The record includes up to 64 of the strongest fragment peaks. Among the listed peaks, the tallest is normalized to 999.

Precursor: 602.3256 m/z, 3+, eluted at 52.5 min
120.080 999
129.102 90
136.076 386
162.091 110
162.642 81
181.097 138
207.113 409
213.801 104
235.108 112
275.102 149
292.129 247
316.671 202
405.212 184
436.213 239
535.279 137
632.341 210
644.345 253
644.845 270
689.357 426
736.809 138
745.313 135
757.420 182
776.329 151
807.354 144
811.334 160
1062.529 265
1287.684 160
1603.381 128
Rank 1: YQLLPKMEIGPVSSSR - almost certain
Modifications: none
Molecular formula: C80H133N21O24S
Monoisotopic mass: 1803.9553 Da
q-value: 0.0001
Protein's organism: Homo sapiens
Measured neutral mass: 1803.955 Da
Stretches of unproven order: Y1-Q2, P5-K6, M7-I9, S13-R16
Peaks accounted for:
mz,ion
136.076,Imm-Y
275.102,b2-NH3
292.129,b2
316.671,y6²⁺
405.212,b3
436.213,y4
535.279,y5
632.341,y6
644.345,y12²⁺
644.845,y12²⁺+i
689.357,y7
757.420,y14²⁺
1062.529,y10
1287.684,y12

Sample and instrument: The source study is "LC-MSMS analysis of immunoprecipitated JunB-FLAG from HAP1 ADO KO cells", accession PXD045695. The biological source of the sample is Homo sapiens. Conditions of this sample: strain: HAP1; material: cells; genotype: ADO knockout, transfected with JUNB-FLAG plasmid; health: chronic myelogenous leukemia derived cell line; treatment: non-targeting control siRNA; dose: 25 nM siRNA; medium: IMDM; extract: JUNB-FLAG immunoprecipitation (Flag-Trap), Arg-C digest. Which instrument and fragmentation? Orbitrap Eclipse and HCD.